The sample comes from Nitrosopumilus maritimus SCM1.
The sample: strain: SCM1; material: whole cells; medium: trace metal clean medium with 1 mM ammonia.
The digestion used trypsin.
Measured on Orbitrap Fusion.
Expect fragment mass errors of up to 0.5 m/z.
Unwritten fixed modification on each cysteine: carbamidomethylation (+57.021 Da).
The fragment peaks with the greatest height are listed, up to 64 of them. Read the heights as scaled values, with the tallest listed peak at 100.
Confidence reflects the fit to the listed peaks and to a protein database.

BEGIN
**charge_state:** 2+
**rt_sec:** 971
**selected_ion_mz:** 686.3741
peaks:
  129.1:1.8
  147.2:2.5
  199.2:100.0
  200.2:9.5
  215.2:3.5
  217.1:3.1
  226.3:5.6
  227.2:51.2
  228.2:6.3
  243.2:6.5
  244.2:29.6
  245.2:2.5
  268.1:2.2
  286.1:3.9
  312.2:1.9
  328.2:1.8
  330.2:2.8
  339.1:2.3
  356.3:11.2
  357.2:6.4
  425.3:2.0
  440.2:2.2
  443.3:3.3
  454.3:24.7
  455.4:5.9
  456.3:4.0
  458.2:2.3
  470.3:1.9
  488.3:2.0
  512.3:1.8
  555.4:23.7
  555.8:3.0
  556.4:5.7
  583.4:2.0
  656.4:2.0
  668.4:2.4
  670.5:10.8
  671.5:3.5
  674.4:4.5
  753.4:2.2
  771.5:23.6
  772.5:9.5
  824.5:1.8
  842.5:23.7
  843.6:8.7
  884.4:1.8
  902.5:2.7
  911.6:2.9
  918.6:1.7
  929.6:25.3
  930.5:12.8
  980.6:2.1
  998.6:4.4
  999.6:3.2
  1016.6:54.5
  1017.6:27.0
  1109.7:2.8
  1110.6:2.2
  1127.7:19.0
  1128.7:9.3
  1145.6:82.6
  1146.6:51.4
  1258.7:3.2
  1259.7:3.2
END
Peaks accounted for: {"y1 +K": 147.2, "y2 +P": 244.2, "y4 +PL": 454.3, "y5 +T": 555.4, "y6 +D": 670.5, "y7 +T": 771.5, "y8 +A": 842.5, "y9 +S": 929.6, "y10 +S": 1016.6, "y11 +E": 1145.6, "y12 +I": 1258.7, "b2 +LI": 227.2, "b3 +E": 356.3, "b4 +S": 443.3, "b9": 918.6, "y2-18": 226.3, "y7-18": 753.4, "y8-18": 824.5, "y9-18": 911.6, "y11-18": 1127.7, "b4-18": 425.3, "b5-18": 512.3, "b6-18": 583.4, "a2": 199.2, "a7": 674.4, "y4 13C": 455.4, "y6 13C": 671.5, "y7 13C": 772.5, "y8 13C": 843.6, "y9 13C": 930.5, "y10 13C": 1017.6, "y11 13C": 1146.6, "y12 13C": 1259.7}
Shortlist:
1. LIESSATDTPLPK: 99%
Formula: C60H102N14O22
Monoisotopic mass: 1370.7293 Da
Precursor error: +3.2 ppm
Bonds covered: 11 of 12
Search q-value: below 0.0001
Protein's organism: Nitrosopumilus maritimus
Precursor neutral mass: 1370.734 Da
Order not shown by the fragments: P10-L11